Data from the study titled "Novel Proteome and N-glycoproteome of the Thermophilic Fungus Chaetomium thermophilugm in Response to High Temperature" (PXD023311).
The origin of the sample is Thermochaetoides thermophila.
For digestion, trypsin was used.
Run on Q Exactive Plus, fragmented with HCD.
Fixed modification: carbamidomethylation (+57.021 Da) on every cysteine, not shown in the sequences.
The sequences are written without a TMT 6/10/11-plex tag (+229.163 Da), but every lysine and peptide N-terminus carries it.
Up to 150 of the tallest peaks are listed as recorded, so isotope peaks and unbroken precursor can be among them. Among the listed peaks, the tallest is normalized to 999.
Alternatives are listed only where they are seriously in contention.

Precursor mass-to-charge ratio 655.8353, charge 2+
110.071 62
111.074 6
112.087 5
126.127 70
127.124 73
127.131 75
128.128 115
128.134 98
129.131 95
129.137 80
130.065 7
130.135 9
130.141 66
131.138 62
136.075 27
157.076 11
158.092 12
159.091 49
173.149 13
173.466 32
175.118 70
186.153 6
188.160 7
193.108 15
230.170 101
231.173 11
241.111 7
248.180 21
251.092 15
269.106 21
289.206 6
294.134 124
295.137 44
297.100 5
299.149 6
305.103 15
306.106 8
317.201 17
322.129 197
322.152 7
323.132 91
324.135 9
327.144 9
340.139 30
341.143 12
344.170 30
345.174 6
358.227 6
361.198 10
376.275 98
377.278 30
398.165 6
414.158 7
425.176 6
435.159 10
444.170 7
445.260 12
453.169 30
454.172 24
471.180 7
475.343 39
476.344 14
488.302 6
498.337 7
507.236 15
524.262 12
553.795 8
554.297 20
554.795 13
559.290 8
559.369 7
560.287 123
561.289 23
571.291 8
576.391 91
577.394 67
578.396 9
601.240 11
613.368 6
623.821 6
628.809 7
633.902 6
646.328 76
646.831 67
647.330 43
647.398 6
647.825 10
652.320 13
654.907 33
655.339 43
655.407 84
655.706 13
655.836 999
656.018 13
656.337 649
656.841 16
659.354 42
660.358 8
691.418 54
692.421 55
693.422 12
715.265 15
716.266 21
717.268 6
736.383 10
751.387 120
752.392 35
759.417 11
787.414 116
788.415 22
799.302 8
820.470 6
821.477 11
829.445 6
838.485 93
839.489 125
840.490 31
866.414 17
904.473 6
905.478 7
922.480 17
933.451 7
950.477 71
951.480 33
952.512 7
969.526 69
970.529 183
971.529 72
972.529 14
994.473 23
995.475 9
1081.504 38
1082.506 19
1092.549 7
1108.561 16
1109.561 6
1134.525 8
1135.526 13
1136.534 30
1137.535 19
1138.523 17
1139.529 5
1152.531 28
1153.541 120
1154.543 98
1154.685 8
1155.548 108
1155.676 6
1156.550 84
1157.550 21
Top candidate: SQDVQYWR, secure
PTMs: only the fixed ones
Molecular formula: C56[13C]4H88N15[15N]O17
Calculated mass: 1309.6618 Da
Precursor error: -4.4 ppm
Explained intensity: 52%
Bond coverage: 7 of 7
Measured neutral mass: 1309.656 Da
Residues whose order the peaks leave open: none
Peak assignments:
m/z 112.087: immonium R-NH3
m/z 126.127: reporter ion
m/z 127.124: reporter ion
m/z 127.131: reporter ion
m/z 128.128: reporter ion
m/z 128.134: reporter ion
m/z 129.131: reporter ion
m/z 129.137: reporter ion
m/z 130.135: reporter ion
m/z 130.141: reporter ion
m/z 131.138: reporter ion
m/z 136.075: immonium Y
m/z 158.092: y1-NH3
m/z 159.091: immonium W
m/z 175.118: y1
m/z 230.170: cleaved tag
m/z 231.173: cleaved tag 13C
m/z 289.206: a1
m/z 317.201: b1
m/z 344.170: y2-NH3
m/z 345.174: y2-NH3 13C
m/z 361.198: y2
m/z 445.260: b2
m/z 507.236: y3-NH3
m/z 524.262: y3
m/z 560.287: b3
m/z 561.289: b3 13C
m/z 652.320: y4
m/z 655.836: precursor 2+
m/z 656.337: precursor 2+ 13C
m/z 656.841: precursor 2+ 13C2
m/z 659.354: b4
m/z 660.358: b4 13C
m/z 751.387: y5
m/z 752.392: y5 13C
m/z 759.417: a5
m/z 787.414: b5
m/z 788.415: b5 13C
m/z 866.414: y6
m/z 922.480: a6
m/z 933.451: b6-NH3
m/z 950.477: b6
m/z 951.480: b6 13C
m/z 994.473: y7
m/z 995.475: y7 13C